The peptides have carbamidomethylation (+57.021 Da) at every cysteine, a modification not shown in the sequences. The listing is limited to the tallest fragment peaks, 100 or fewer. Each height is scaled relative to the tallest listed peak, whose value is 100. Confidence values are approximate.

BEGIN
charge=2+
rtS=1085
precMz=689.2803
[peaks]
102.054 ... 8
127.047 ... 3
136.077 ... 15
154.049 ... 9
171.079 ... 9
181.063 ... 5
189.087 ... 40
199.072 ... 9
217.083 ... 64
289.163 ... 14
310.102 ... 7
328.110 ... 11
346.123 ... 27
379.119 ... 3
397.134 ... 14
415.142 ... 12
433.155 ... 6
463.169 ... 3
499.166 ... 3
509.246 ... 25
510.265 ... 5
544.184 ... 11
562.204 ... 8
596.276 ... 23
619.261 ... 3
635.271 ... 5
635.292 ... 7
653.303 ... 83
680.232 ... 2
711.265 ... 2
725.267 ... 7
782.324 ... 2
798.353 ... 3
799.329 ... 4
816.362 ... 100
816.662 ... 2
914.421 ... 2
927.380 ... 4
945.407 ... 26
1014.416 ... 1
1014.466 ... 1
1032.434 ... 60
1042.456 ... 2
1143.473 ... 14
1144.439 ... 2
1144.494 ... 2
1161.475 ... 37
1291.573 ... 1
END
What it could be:
1. SEESEYGSGYGGR [firm]
Molecular formula: C56H80N16O25 | Calculated monoisotopic mass: 1376.5481 Da | Intensity explained: 88% | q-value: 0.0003 | Source protein: Uncharacterized protein At5g39570 (LOC101495178, A0A1S2XHF9) | Measured neutral mass: 1376.546 Da | Order taken from the database: S1-E2, G9-Y10, G11-R13
Assignments: 289.163 = y3; 509.246 = y5; 596.276 = y6; 653.303 = y7; 816.362 = y8; 945.407 = y9; 1032.434 = y10; 1161.475 = y11; 217.083 = b2; 346.123 = b3; 433.155 = b4; 562.204 = b5; 725.267 = b6; 635.292 = y7-H2O; 798.353 = y8-H2O; 799.329 = y8-NH3; 927.380 = y9-H2O; 1014.416 = y10-H2O; 1143.473 = y11-H2O; 1144.439 = y11-NH3; 199.072 = b2-H2O; 328.110 = b3-H2O; 415.142 = b4-H2O; 544.184 = b5-H2O; 189.087 = a2; 102.054 = immonium E; 136.077 = immonium Y

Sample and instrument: The sample was prepared from Cicer arietinum. Enzymatic digestion was performed using trypsin. Instrument: TripleTOF 6600.